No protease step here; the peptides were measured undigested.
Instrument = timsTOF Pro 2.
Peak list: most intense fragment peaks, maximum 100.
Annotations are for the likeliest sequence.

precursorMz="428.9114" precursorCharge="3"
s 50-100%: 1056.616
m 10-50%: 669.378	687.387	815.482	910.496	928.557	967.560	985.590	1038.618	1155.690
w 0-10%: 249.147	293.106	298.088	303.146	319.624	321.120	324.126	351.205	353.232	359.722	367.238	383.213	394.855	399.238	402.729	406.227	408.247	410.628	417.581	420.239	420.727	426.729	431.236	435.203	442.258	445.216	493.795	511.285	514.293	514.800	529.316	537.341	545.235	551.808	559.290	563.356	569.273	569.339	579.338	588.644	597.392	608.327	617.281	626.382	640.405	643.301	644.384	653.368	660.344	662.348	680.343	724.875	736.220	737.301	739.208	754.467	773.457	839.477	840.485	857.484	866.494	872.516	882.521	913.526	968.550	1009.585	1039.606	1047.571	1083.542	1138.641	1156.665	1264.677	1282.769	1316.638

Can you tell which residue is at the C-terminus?
Residue: lysine (K).

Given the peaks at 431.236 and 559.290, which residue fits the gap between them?
The gap is 128.054, which matches glutamine (Q), residue mass 128.059.

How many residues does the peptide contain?
Residue count: 11.

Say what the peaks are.
- 408.247: y6++
- 431.236: y3
- 559.290: y4
- 687.387: y5
- 815.482: y6
- 928.557: y7
- 968.550: y8-NH3
- 985.590: y8
- 1039.606: y9-NH3
- 1056.616: y9
- 1138.641: b10
- 1155.690: y10

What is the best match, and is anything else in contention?
- (ac)-SVAGLKKQFHK [firm]